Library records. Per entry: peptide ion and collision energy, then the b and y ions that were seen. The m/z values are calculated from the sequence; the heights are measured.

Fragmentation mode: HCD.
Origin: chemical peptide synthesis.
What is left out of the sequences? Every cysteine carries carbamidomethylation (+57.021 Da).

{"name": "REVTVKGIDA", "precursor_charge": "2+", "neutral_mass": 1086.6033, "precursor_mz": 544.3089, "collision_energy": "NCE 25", "peakList": [[205.0819, 13, "y2"], [318.1660, 2, "y3"], [357.2189, 3, "b6(2+)"], [375.1874, 6, "y4"], [385.2194, 4, "b3"], [385.7296, 12, "b7(2+)"], [442.2716, 57, "b8(2+)"], [499.7851, 100, "b9(2+)"], [503.2824, 10, "y5"], [585.3355, 28, "b5"], [602.3508, 11, "y6"], [703.3985, 1, "y7"], [713.4304, 31, "b6"], [770.4519, 8, "b7"], [931.5095, 2, "y9"]]}

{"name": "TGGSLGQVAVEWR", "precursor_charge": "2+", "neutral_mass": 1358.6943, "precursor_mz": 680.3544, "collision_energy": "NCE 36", "peakList": [[159.0764, 16, "b2"], [175.1190, 15, "y1"], [216.0979, 14, "b3"], [303.1299, 16, "b4"], [361.1983, 45, "y2"], [416.2140, 4, "b5"], [490.2408, 16, "y3"], [589.3093, 16, "y4"], [601.2940, 3, "b7"], [660.3464, 53, "y5"], [759.4148, 41, "y6"], [887.4734, 20, "y7"], [944.4948, 100, "y8"], [1057.5789, 19, "y9"], [1144.6110, 5, "y10"], [1201.6324, 4, "y11"], [1258.6538, 2, "y12"]]}

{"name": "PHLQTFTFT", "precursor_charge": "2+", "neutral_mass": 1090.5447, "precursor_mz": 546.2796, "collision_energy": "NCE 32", "peakList": [[120.0655, 97, "y1"], [235.1190, 100, "b2"], [267.1339, 85, "y2"], [289.1583, 5, "b5(2+)"], [348.2030, 26, "b3"], [362.6925, 5, "b6(2+)"], [368.1816, 3, "y3"], [413.2163, 27, "b7(2+)"], [476.2616, 53, "b4"], [577.3093, 56, "b5"], [724.3777, 55, "b6"], [825.4254, 77, "b7"], [972.4938, 19, "b8"]]}

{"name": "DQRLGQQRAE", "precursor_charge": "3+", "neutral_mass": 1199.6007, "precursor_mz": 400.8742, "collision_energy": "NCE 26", "peakList": [[148.0604, 23, "y1"], [200.6006, 9, "b3(2+)"], [219.0975, 6, "y2"], [244.0928, 14, "b2"], [316.1616, 6, "y5(2+)"], [375.1987, 27, "y3"], [400.1939, 30, "b3"], [401.2143, 32, "y7(2+)"], [479.2649, 100, "y8(2+)"], [491.7625, 7, "b8(2+)"], [503.2572, 81, "y4"], [513.2780, 14, "b4"], [543.2941, 24, "y9(2+)"], [570.2994, 25, "b5"], [631.3158, 9, "y5"], [688.3373, 15, "y6"], [698.3580, 6, "b6"]]}

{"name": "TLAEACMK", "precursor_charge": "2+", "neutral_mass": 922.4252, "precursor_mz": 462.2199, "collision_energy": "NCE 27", "peakList": [[147.1128, 2, "y1"], [215.1390, 26, "b2"], [278.1533, 3, "y2"], [286.1761, 3, "b3"], [411.6960, 2, "y7(2+)"], [438.1839, 4, "y3"], [509.2210, 13, "y4"], [638.2637, 15, "y5"], [709.3008, 100, "y6"], [822.3848, 3, "y7"]]}

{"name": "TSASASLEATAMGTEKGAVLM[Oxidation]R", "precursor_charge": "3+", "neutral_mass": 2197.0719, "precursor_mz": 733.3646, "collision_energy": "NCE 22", "peakList": [[189.0870, 18, "b2"], [260.1241, 5, "b3"], [347.1561, 8, "b4"], [418.1932, 5, "b5"], [505.2253, 5, "b6"], [539.2897, 5, "y10(2+)"], [604.8099, 5, "y11(2+)"], [618.3093, 5, "b7"], [640.3285, 11, "y12(2+)"], [690.8524, 13, "y13(2+)"], [726.3709, 29, "y14(2+)"], [747.3519, 3, "b8"], [790.8922, 74, "y15(2+)"], [847.4342, 47, "y16(2+)"], [890.9503, 100, "y17(2+)"], [919.4367, 5, "b10"], [926.4688, 55, "y18(2+)"], [969.9848, 79, "y19(2+)"], [1005.5034, 71, "y20(2+)"], [1049.0194, 5, "y21(2+)"]]}